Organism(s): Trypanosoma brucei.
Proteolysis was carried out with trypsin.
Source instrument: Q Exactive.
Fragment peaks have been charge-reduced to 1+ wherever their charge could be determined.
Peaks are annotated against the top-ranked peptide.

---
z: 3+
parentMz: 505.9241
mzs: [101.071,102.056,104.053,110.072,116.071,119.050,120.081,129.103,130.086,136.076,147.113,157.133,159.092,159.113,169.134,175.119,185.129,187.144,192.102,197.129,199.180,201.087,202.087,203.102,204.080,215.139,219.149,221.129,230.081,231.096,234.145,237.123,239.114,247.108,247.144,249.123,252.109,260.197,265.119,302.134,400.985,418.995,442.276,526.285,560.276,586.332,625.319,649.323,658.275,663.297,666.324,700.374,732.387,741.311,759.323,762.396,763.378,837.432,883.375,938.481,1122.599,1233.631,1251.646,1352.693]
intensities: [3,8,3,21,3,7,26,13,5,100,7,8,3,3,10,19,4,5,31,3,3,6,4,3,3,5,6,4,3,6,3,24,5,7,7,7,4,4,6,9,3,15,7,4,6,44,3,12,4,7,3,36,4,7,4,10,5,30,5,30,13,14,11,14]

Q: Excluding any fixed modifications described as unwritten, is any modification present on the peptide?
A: No, none.

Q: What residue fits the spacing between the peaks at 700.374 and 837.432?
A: That is a gap of 137.058, so it matches histidine (H) (residue mass 137.059).

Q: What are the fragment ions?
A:
175.12 → y1+ +R
586.33 → y5+
700.37 → y6+ +N
837.43 → y7+ +H
938.48 → y8+ +T
526.29 → y9++ +L
1122.60 → y10+ +A
1251.65 → y11+ +E
1352.69 → y12+ +T
265.12 → b2+ +YT
1233.63 → y11-H2O+
247.11 → b2-H2O+
560.28 → b5-H2O+
237.12 → a2+
157.13 → internal AL-CO
185.13 → internal AL
187.14 → internal LT-CO
197.13 → internal LT-H2O
201.09 → internal EA
203.10 → internal TE-CO
215.14 → internal LT
231.10 → internal TE
239.11 → internal TH
252.11 → internal HN
302.13 → internal TEA
102.06 → Imm-E
110.07 → Imm-H
136.08 → Imm-Y

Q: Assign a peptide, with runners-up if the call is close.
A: YTEALTHNPNSIR
Certainty: 99%